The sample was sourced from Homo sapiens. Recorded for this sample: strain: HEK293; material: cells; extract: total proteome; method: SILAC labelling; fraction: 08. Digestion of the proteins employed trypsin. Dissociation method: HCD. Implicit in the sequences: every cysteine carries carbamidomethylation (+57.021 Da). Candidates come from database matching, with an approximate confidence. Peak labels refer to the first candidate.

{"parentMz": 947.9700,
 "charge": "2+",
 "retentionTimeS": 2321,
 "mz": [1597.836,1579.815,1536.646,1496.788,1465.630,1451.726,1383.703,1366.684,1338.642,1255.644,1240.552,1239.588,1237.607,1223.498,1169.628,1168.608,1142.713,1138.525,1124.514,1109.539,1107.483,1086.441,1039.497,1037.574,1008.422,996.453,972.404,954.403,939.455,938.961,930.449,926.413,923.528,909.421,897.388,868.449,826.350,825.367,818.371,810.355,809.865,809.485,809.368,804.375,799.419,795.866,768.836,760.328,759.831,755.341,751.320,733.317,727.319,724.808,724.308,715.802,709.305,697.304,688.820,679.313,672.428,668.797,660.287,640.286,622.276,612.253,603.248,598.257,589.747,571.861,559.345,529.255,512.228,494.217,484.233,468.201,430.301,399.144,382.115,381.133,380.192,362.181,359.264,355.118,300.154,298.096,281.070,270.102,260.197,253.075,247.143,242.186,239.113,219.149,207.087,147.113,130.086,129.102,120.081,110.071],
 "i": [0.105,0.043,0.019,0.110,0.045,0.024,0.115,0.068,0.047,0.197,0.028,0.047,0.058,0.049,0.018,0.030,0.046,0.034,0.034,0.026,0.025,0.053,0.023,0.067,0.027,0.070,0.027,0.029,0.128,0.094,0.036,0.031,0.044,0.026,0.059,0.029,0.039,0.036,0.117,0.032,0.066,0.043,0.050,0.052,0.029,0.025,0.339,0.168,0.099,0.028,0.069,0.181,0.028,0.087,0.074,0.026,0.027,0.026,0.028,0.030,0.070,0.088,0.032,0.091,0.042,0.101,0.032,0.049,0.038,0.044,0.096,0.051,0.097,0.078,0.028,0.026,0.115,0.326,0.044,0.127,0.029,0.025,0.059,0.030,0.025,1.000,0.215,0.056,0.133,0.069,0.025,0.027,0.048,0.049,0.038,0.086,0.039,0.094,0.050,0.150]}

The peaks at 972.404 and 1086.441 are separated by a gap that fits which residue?
The gap is 114.037, which matches asparagine (N), residue mass 114.043.

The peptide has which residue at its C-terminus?
Lysine, K.

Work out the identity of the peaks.
147.113,y1 +K
260.197,y2 +L
359.264,y3 +V
430.301,y4 +A
559.345,y5 +E
672.428,y6 +L
809.485,y7 +H
923.528,y8 +N
1037.574,y9 +N
1168.608,y10 +M
1255.644,y11 +S
1383.703,y12 +Q
1496.788,y13 +L
1597.836,y14 +T
799.419,y14(2+)
298.096,b2 +CH
399.144,b3 +T
512.228,b4 +L
640.286,b5 +Q
727.319,b6 +S
972.404,b8 +MN
1086.441,b9 +N
1223.498,b10 +H
612.253,b10(2+)
668.797,b11(2+) +L
1465.630,b12 +E
733.317,b12(2+)
768.836,b13(2+) +A
818.371,b14(2+) +V
129.102,y1-18
130.086,y1-17
242.186,y2-18
1366.684,y12-17
1579.815,y14-18
381.133,b3-18
494.217,b4-18
622.276,b5-18
709.305,b6-18
603.248,b10-18(2+)
660.287,b11-17(2+)
724.308,b12-18(2+)
724.808,b12-17(2+)
759.831,b13-18(2+)
760.328,b13-17(2+)
809.368,b14-18(2+)
809.865,b14-17(2+)
270.102,a2
484.233,a4
938.961,parent-18(2+)
939.455,parent-17(2+)
239.113,internal HT
300.154,internal EAV
362.181,internal HLE-18
380.192,internal HLE
110.071,H immonium

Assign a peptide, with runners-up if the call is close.
- CHTLQSMNNHLEAVLK 99%

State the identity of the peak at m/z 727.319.
The ion at m/z 727.319 is b6, corresponding to the first 6 residues (CHTLQS), charge 1+.

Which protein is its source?
HAUS augmin-like complex subunit 2 (HAUS2, Q9NVX0), residues 89 to 104.

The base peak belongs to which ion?
The peak at m/z 298.096 is the ion b2, which here means the first 2 residues (CH), charge 1+.